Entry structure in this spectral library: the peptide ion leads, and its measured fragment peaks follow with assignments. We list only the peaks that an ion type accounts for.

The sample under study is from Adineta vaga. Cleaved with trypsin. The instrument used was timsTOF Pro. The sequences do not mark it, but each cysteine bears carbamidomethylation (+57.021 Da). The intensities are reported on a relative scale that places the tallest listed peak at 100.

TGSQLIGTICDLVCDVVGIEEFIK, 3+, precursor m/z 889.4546
<pre>
[276.064, 18%] = internal CD
[356.158, 4%] = b4-H2O
[374.169, 6%] = b4
[375.134, 21%] = internal VCD
[389.150, 9%] = internal ICD
[459.258, 6%] = y8-NH3++
[469.241, 7%] = b5-H2O
[470.226, 6%] = b5-NH3
[487.252, 36%] = b5
[488.218, 11%] = internal CDLV
[536.306, 3%] = y4
[572.340, 11%] = a6
[582.325, 13%] = b6-H2O
[583.308, 5%] = b6-NH3
[600.337, 67%] = b6
[639.342, 5%] = b7-H2O
[657.357, 9%] = b7
[740.394, 12%] = b8-H2O
[758.406, 20%] = b8
[853.477, 22%] = b9-H2O
[871.489, 20%] = b9
[898.435, 4%] = y15++
[934.526, 100%] = y8
[1031.517, 11%] = b10
[1033.594, 18%] = y9
[1128.536, 10%] = b11-H2O
[1146.547, 43%] = b11
[1148.621, 28%] = y10
[1231.637, 4%] = a12
[1241.620, 7%] = b12-H2O
[1259.630, 39%] = b12
[1291.621, 3%] = y11-NH3
[1308.652, 63%] = y11
[1330.696, 4%] = a13
[1340.688, 5%] = b13-H2O
[1358.698, 18%] = b13
[1407.718, 15%] = y12
[1615.745, 5%] = b15-H2O
[1633.756, 9%] = b15
[1704.832, 3%] = a16
[1732.826, 8%] = b16
[1795.864, 4%] = y15
[1908.943, 4%] = y16
[2180.095, 8%] = y19
</pre>
Reliability: near certain, 99%